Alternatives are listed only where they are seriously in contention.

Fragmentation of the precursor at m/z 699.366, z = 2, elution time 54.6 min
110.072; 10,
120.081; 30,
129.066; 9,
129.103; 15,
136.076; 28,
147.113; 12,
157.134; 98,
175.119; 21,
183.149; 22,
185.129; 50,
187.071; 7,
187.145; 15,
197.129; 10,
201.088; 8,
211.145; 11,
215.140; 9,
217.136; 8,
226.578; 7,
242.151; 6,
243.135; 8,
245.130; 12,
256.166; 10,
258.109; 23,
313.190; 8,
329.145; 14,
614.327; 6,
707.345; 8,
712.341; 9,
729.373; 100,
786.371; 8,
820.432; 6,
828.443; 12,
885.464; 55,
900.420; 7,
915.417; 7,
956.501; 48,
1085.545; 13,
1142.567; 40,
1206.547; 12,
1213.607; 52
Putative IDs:
#1 AIAGEAGVPFFYR [0.99]
Modified residues: none
Calculated mass: 1396.7139 Da
Intensity explained: 80%
Measured neutral mass: 1396.717 Da
Stretches of unproven order: A1-I2, P9-Y12
Marked peaks: 120.08 immonium F, 129.07 int AG, 136.08 immonium Y, 157.13 a2, 175.12 y1, 185.13 b2, 187.07 int GE, 197.13 int VP, 201.09 int EA, 217.14 int PF-CO, 242.15 int IAG, 245.13 int PF, 256.17 b3, 258.11 int AGE, 313.19 b4, 329.15 int AGEA, 712.34 y5-NH3, 729.37 y5, 828.44 y6, 885.46 y7, 956.50 y8, 1085.55 y9, 1142.57 y10, 1213.61 y11

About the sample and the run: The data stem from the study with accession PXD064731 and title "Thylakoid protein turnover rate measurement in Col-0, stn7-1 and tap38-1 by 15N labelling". Source species: Arabidopsis thaliana. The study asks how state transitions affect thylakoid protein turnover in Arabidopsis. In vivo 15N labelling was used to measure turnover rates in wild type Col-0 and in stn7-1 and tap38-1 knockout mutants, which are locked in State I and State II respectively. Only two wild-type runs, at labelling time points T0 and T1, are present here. Sample details: strain: Col-0; genotype: wild type; treatment: 15N metabolic labelling. The protein sample was treated with trypsin for digestion. The fragmentation method was HCD, and the measurements were made on Orbitrap Exploris 240.